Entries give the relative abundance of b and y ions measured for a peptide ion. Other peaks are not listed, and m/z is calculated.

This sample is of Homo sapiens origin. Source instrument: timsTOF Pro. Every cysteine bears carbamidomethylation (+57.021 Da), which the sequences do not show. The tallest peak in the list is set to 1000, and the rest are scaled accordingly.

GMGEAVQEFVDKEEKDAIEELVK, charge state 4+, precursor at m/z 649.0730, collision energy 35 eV
1203.108:694 [y_21++];
1074.557:661 [y_18++];
1025.023:174 [y_17++];
960.994:793 [y_16++];
916.499:521 [y_8];
896.472:471 [y_15++];
822.938:611 [y_14++];
801.472:446 [y_7];
730.435:397 [y_6];
617.350:215 [y_5];
587.322:364 [y_10++];
488.308:355 [y_4];
365.721:1000 [y_6++]

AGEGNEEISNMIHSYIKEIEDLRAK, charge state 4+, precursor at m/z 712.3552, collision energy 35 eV
1080.578:955 [y_18++];
1024.036:594 [y_17++];
980.520:1000 [y_16++];
973.531:391 [y_8];
923.498:729 [y_15++];
873.394:556 [b_16++];
844.489:466 [y_7];
801.436:466 [y_13++];
732.906:68 [y_12++];
731.405:353 [y_6];
558.215:203 [b_6];
487.335:646 [y_4];
429.173:571 [b_5]

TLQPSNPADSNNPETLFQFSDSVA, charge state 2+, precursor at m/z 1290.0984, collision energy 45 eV
1340.637:305 [y_12];
1239.560:326 [b_12];
1125.517:568 [b_11];
924.442:684 [b_9];
900.410:916 [y_8];
809.415:905 [b_8];
753.341:484 [y_7];
641.325:726 [b_6];
625.283:779 [y_6];
343.198:1000 [b_3]